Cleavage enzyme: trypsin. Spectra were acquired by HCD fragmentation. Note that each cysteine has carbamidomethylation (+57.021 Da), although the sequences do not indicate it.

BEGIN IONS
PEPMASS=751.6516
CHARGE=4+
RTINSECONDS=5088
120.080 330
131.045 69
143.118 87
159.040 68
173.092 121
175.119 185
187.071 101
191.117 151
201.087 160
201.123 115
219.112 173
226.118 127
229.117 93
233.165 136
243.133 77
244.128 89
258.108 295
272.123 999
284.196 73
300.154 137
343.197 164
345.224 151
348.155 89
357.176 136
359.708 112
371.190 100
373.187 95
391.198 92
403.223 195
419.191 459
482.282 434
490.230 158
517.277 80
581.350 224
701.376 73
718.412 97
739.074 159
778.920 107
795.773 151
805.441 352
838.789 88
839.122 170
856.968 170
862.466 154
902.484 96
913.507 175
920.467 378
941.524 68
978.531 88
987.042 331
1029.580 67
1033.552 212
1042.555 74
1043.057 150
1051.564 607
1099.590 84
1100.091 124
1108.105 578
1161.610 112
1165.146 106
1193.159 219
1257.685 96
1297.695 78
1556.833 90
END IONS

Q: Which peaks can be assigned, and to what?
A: y(1) at 175.119, y(3) at 345.224, y(4) at 482.282, y(5) at 581.350, y(6) at 718.412, y(6)^2+ at 359.708, y(7) at 805.441, y(7)^2+ at 403.223, y(8) at 920.467, y(9) at 1033.552, y(9)^2+ at 517.277, y(10) at 1161.610, y(14) at 1556.833, y(14)^2+ at 778.920, y(15)^2+ at 856.968, y(16)^2+ at 913.507, y(17)^2+ at 987.042, y(18)^2+ at 1051.564, y(18)^3+ at 701.376, y(19)^2+ at 1108.105, y(19)^3+ at 739.074, y(21)^2+ at 1193.159, y(21)^3+ at 795.773, y(22)^2+ at 1257.685, y(22)^3+ at 838.789, y(23)^3+ at 862.466, b(1) at 159.040, b(2) at 272.123, b(3) at 419.191, b(4) at 490.230, b(18)^2+ at 1042.555, y(17)-17^2+ at 978.531, y(18)-17^2+ at 1043.057, y(19)-17^2+ at 1099.590, a(1) at 131.045, a(2) at 244.128, a(3) at 391.198, internal-AE-28 at 173.092, internal-EG at 187.071, internal-FA-28 at 191.117, internal-AE at 201.087, internal-LD-28 at 201.123, internal-FA at 219.112, internal-LD at 229.117, internal-LE at 243.133, internal-AEG at 258.108, internal-GLL at 284.196, internal-EGL at 300.154, internal-FAE at 348.155, internal-QLD at 357.176, internal-AEGL at 371.190, imm. F at 120.080, y(22)^3+ isotope at 839.122, y(19)-17^2+ isotope at 1100.091

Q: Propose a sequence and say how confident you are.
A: (+43.01)-DLFAEGLLEFLRPAVQQLDSHVHAVR (0.99)

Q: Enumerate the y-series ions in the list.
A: y1, y3, y4, y5, y6, y7, y8, y9, y10, y14, y15, y16, y17, y18, y19, y21, y22 and y23.

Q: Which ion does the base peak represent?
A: m/z: 272.123 | Ion: b(2) | Description: the first 2 residues (DL), charge 1+

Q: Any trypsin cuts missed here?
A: Zero missed sites.

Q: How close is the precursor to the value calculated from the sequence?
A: The calculated m/z equals 751.6504; accordingly, the error equals +1.5 ppm.